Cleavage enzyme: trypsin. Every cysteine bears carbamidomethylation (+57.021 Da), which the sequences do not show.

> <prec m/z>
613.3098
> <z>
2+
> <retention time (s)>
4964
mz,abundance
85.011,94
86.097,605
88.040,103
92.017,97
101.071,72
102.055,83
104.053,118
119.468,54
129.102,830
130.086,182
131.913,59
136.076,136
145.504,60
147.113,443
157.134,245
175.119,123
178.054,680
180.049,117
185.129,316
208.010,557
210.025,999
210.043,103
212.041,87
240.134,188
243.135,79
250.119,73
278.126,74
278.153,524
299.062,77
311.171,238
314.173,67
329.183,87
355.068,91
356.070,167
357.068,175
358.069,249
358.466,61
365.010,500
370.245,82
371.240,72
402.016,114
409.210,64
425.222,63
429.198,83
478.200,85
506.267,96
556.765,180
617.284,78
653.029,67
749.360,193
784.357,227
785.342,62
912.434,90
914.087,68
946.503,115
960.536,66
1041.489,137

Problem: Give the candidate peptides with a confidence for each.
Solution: LAEKYDLDMK, 0.99

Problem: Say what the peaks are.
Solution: L/I immonium = 86.097 | D immonium = 88.040 | E immonium = 102.055 | M immonium = 104.053 | y1-H2O = 129.102 | y1-NH3 = 130.086 | Y immonium = 136.076 | y1 = 147.113 | a2 = 157.134 | b2 = 185.129 | y2 = 278.153 | internal-AEK-H2O = 311.171 | b3 = 314.173 | internal-AEK = 329.183 | y4 = 506.267 | y9^2 = 556.765 | y6 = 784.357 | y7 = 912.434 | y8 = 1041.489

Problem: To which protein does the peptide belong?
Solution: Imidazolonepropionase (hutI, P64417), residues 165 to 174.

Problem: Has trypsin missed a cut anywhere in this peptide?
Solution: 1 (after K4).

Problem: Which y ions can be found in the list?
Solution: y1, y2, y4, y6, y7, y8 and y9.

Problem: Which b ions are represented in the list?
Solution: b2 and b3.